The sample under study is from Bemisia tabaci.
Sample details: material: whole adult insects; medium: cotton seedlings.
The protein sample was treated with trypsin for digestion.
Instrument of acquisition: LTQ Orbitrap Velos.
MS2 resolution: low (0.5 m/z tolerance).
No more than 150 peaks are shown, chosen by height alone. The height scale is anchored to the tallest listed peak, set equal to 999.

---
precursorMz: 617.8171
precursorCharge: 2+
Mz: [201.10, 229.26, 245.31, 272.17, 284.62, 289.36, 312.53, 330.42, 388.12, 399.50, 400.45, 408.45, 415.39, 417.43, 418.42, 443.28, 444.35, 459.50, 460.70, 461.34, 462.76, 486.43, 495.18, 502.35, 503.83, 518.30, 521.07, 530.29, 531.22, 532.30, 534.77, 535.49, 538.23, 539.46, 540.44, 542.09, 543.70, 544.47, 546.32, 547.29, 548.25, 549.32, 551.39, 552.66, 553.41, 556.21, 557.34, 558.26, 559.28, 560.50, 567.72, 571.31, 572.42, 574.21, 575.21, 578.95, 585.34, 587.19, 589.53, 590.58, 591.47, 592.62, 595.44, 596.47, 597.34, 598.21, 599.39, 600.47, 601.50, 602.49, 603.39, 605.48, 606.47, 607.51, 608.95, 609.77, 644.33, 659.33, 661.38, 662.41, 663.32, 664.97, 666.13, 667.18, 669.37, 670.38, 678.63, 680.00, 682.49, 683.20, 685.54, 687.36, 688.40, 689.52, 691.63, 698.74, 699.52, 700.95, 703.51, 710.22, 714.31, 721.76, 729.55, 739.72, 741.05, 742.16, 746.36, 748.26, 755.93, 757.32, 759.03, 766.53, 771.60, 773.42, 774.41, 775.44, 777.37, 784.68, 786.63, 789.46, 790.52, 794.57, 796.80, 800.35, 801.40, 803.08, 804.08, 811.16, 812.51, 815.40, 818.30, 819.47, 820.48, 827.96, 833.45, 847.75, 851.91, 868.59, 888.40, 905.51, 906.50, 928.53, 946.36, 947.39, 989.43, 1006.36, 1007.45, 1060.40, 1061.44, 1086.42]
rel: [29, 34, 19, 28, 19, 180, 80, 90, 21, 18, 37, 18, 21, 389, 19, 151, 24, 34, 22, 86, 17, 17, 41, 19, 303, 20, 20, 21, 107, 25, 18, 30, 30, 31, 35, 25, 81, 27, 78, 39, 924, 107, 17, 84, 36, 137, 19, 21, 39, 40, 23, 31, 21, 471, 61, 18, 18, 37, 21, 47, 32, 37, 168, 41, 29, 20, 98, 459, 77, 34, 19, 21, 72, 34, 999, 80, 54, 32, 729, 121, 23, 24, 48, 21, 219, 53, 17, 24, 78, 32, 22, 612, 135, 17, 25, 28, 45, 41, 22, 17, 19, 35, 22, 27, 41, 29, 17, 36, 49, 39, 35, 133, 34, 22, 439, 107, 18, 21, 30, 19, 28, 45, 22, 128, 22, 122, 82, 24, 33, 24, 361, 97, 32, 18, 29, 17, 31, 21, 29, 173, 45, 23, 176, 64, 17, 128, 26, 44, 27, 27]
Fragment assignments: 201.10 (a2); 289.36 (y2); 417.43 (y3); 418.42 (y3 iso1); 443.28 (b4-H2O); 444.35 (b4-H2O iso1); 461.34 (b4); 503.83 (y8²⁺); 531.22 (y4-NH3); 532.30 (y4-NH3 iso1); 548.25 (y4); 549.32 (y4 iso1); 556.21 (b5-H2O); 557.34 (b5-H2O iso1); 574.21 (b5); 575.21 (b5 iso1); 608.95 (parent-H2O²⁺); 661.38 (y5); 662.41 (y5 iso1); 669.37 (b6-H2O); 670.38 (b6-H2O iso1); 687.36 (b6); 688.40 (b6 iso1); 774.41 (y6); 775.44 (y6 iso1); 800.35 (b7-H2O); 801.40 (b7-H2O iso1); 818.30 (b7); 819.47 (b7 iso1); 905.51 (y7); 906.50 (y7 iso1); 928.53 (b8-H2O); 946.36 (b8); 947.39 (b8 iso1); 1006.36 (y8); 1007.45 (y8 iso1)
Assignment: DLTMLLMQNR
Confidence in the match: 0.99
PTMs: none
Elemental formula: C51H91N15O16S2
Calculated mass: 1233.6210 Da
Precursor mass error: -1.1 ppm
Matched intensity: 63%
Cleavages seen: 7 of 9
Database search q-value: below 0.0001
Precursor neutral mass: 1233.620 Da
Order taken from the database: D1-L2, N9-R10